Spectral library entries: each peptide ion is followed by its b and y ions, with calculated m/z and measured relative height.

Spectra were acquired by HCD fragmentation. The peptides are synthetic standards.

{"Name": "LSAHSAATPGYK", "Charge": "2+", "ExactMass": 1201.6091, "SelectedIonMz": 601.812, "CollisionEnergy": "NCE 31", "ions": [[147.113,2856,"y1"],[201.123,714,"b2"],[310.176,1428,"y2"],[367.198,476,"y3"],[409.219,2619,"b4"],[447.227,238,"b10++"],[464.250,7382,"y4"],[466.235,9999,"y9++"],[496.251,1666,"b5"],[501.754,3808,"y10++"],[545.270,5239,"y11++"],[565.298,1190,"y5"],[567.289,952,"b6"],[636.335,1428,"y6"],[638.326,1428,"b7"],[707.372,3571,"y7"],[739.373,2380,"b8"],[794.404,9047,"y8"],[893.448,1428,"b10"],[931.463,1904,"y9"],[1002.500,714,"y10"],[1056.511,714,"b11"],[1089.532,238,"y11"]]}

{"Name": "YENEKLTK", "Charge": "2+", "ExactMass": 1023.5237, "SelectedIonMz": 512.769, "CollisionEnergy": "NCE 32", "ions": [[147.113,1999,"y1"],[248.160,2099,"y2"],[293.113,3601,"b2"],[361.245,900,"y3"],[431.237,1200,"y7++"],[489.340,1800,"y4"],[618.382,1100,"y5"],[732.425,9999,"y6"],[861.468,6201,"y7"],[878.425,1100,"b7"]]}

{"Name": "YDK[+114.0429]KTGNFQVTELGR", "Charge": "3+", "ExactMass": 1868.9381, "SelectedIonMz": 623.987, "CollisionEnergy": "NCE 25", "ions": [[279.098,1899,"b2"],[288.161,400,"y5++"],[345.224,1400,"y3"],[461.225,400,"b7++"],[474.267,1600,"y4"],[475.259,900,"y8++"],[521.235,1400,"b3"],[534.759,1700,"b8++"],[575.315,9999,"y5"],[598.788,4699,"b9++"],[648.323,3300,"b10++"],[649.330,800,"b4"],[674.383,8598,"y6"],[675.362,3401,"y12++"],[698.846,500,"b11++"],[796.431,2199,"y13++"],[802.442,3000,"y7"],[853.945,1600,"y14++"],[921.442,900,"b7"],[949.510,700,"y8"],[1068.511,1100,"b8"],[1196.569,400,"b9"]]}

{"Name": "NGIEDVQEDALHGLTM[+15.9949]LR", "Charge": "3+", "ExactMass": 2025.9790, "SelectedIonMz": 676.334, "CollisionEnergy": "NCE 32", "ions": [[172.072,6498,"b2"],[175.119,900,"y1"],[285.156,5200,"b3"],[288.203,300,"y2"],[414.198,300,"b4"],[422.229,1300,"y7++"],[435.238,200,"y3"],[514.289,600,"y9++"],[536.286,1000,"y4"],[571.803,1000,"y10++"],[636.324,1600,"y11++"],[649.370,600,"y5"],[700.354,2700,"y12++"],[706.392,3798,"y6"],[749.888,3401,"y13++"],[807.401,4599,"y14++"],[843.451,3601,"y7"],[871.923,9999,"y15++"],[928.465,1000,"y16++"],[956.535,900,"y8"],[956.975,500,"y17++"],[1027.572,1000,"y9"],[1142.599,600,"y10"],[1271.641,900,"y11"],[1399.700,300,"y12"]]}

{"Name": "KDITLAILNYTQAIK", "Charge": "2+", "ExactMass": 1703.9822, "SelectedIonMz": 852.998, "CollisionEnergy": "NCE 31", "ions": [[147.113,4099,"y1"],[244.129,4799,"b2"],[260.197,2400,"y2"],[331.234,1999,"y3"],[357.213,5400,"b3"],[458.261,2900,"b4"],[459.293,1600,"y4"],[560.340,2900,"y5"],[571.345,3798,"b5"],[573.332,600,"b10++"],[623.856,700,"b11++"],[624.372,1899,"y11++"],[642.382,4599,"b6"],[687.885,300,"b12++"],[723.404,2900,"y6"],[755.466,5000,"b7"],[837.446,5698,"y7"],[868.550,2099,"b8"],[950.531,9101,"y8"],[982.593,1100,"b9"],[1063.615,7402,"y9"],[1134.652,9999,"y10"],[1145.656,1000,"b10"],[1246.704,700,"b11"],[1247.736,5000,"y11"],[1348.783,4199,"y12"],[1374.763,300,"b12"],[1445.800,900,"b13"],[1461.868,1200,"y13"],[1558.884,500,"b14"],[1576.895,1600,"y14"]]}

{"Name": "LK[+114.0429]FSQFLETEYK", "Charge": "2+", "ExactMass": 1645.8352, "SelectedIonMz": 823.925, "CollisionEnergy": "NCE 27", "ions": [[147.113,400,"y1"],[310.176,1300,"y2"],[356.229,2500,"b2"],[439.219,400,"y3"],[503.298,1700,"b3"],[540.266,1300,"y4"],[590.330,200,"b4"],[669.309,1100,"y5"],[718.388,400,"b5"],[767.383,3100,"y11++"],[782.393,1100,"y6"],[865.457,500,"b6"],[929.461,1700,"y7"],[978.541,700,"b7"],[1057.520,900,"y8"],[1107.583,600,"b8"],[1144.552,3899,"y9"],[1208.631,200,"b9"],[1291.620,9999,"y10"],[1337.674,600,"b10"],[1500.737,300,"b11"]]}

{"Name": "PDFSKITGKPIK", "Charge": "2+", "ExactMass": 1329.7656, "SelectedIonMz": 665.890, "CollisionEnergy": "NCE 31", "ions": [[147.113,8300,"y1"],[213.087,9701,"b2"],[260.197,1999,"y2"],[357.250,9901,"y3"],[360.155,4299,"b3"],[442.800,900,"y8++"],[447.187,3000,"b4"],[485.345,500,"y4"],[486.316,700,"y9++"],[487.769,700,"b9++"],[536.295,1300,"b10++"],[542.366,2300,"y5"],[559.850,9999,"y10++"],[575.282,4799,"b5"],[592.837,4099,"b11++"],[617.364,4399,"y11++"],[643.414,7001,"y6"],[688.366,4199,"b6"],[756.498,7299,"y7"],[789.414,2199,"b7"],[846.436,1000,"b8"],[884.593,3000,"y8"],[971.625,4299,"y9"],[974.531,4099,"b9"],[1118.693,2300,"y10"],[1184.667,1600,"b11"],[1233.720,1700,"y11"]]}

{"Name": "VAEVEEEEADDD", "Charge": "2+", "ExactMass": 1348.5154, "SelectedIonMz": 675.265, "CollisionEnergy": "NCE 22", "ions": [[134.045,4699,"y1"],[171.113,1600,"b2"],[249.072,9999,"y2"],[300.155,3200,"b3"],[364.099,4699,"y3"],[399.224,3501,"b4"],[435.136,2600,"y4"],[528.266,4499,"b5"],[564.178,4399,"y5"],[657.309,6401,"b6"],[693.221,2199,"y6"],[786.352,5497,"b7"],[822.264,2300,"y7"],[915.394,6601,"b8"],[951.306,2300,"y8"],[986.431,4599,"b9"],[1101.458,5400,"b10"],[1216.485,3300,"b11"]]}

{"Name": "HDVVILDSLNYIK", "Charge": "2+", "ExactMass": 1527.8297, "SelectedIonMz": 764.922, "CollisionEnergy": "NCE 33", "ions": [[147.113,1300,"y1"],[253.093,9999,"b2"],[260.197,1100,"y2"],[339.203,200,"b6++"],[352.162,5097,"b3"],[396.716,200,"b7++"],[440.232,300,"b8++"],[451.230,4299,"b4"],[496.774,100,"b9++"],[537.303,1300,"y4"],[553.796,100,"b10++"],[564.314,2300,"b5"],[635.327,600,"b11++"],[650.387,400,"y5"],[677.398,1000,"b6"],[737.419,1700,"y6"],[792.425,900,"b7"],[852.446,1400,"y7"],[879.457,1000,"b8"],[965.530,2199,"y8"],[992.541,500,"b9"],[1078.614,2900,"y9"],[1106.584,1500,"b10"],[1177.683,2199,"y10"],[1269.647,800,"b11"],[1276.751,2099,"y11"],[1382.731,200,"b12"],[1391.778,1600,"y12"]]}

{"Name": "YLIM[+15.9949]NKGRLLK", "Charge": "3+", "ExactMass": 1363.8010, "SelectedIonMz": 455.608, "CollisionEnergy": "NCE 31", "ions": [[147.113,3200,"y1"],[260.197,900,"y2"],[277.155,1500,"b2"],[414.774,500,"y7++"],[488.292,2900,"y8++"],[544.834,9999,"y9++"],[586.404,1000,"y5"],[601.376,4499,"y10++"],[714.498,200,"y6"],[828.541,800,"y7"],[975.577,200,"y8"]]}

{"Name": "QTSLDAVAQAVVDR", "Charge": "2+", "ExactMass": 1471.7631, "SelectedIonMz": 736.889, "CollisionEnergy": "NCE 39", "ions": [[175.119,9999,"y1"],[230.114,3000,"b2"],[290.146,1300,"y2"],[317.146,700,"b3"],[389.214,1800,"y3"],[488.283,1400,"y4"],[559.320,2400,"y5"],[687.378,2600,"y6"],[758.416,9701,"y7"],[857.484,4799,"y8"],[928.521,7900,"y9"],[1043.548,6298,"y10"],[1156.632,1800,"y11"],[1243.664,4099,"y12"],[1344.712,700,"y13"]]}

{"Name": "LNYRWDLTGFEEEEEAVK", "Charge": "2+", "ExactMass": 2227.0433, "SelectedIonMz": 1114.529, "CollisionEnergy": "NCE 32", "ions": [[147.113,7699,"y1"],[228.134,2300,"b2"],[246.181,5600,"y2"],[317.218,6401,"y3"],[446.261,5400,"y4"],[547.299,2800,"b4"],[575.304,3401,"y5"],[698.338,2700,"b11++"],[704.346,2400,"y6"],[733.378,900,"b5"],[762.859,1899,"b12++"],[827.381,1100,"b13++"],[833.389,1000,"y7"],[848.405,9999,"b6"],[891.902,2700,"b14++"],[956.423,2300,"b15++"],[961.489,5698,"b7"],[991.942,1700,"b16++"],[1062.537,3798,"b8"],[1119.558,1899,"b9"],[1166.521,700,"y10"],[1266.627,3200,"b10"],[1380.653,2300,"y12"],[1395.669,2900,"b11"],[1524.712,700,"b12"]]}

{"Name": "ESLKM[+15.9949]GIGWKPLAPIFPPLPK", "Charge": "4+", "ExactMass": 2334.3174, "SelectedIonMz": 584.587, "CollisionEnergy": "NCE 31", "ions": [[147.113,600,"y1"],[217.082,300,"b2"],[227.655,100,"y4++"],[244.166,2700,"y2"],[276.181,3000,"y5++"],[330.166,200,"b3"],[349.715,700,"y6++"],[357.250,300,"y3"],[454.302,2300,"y4"],[454.784,1300,"y8++"],[508.946,200,"b14+++"],[551.355,9999,"y5"],[605.296,200,"b5"],[622.329,200,"b11++"],[662.318,200,"b6"],[678.871,300,"b12++"],[698.424,4699,"y6"],[714.389,3200,"b13++"],[762.916,300,"b14++"],[775.402,700,"b7"],[811.508,900,"y7"],[819.458,1700,"b15++"],[832.423,200,"b8"],[892.992,200,"b16++"],[908.560,500,"y8"],[1018.503,700,"b9"],[1146.598,100,"b10"],[1189.734,200,"y11"]]}

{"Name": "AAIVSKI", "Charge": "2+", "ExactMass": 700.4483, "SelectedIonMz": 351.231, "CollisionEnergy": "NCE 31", "ions": [[132.102,700,"y1"],[143.081,4299,"b2"],[256.166,1100,"b3"],[260.197,7402,"y2"],[280.194,600,"y5++"],[347.229,9999,"y3"],[446.297,9101,"y4"],[559.381,1999,"y5"],[630.419,700,"y6"]]}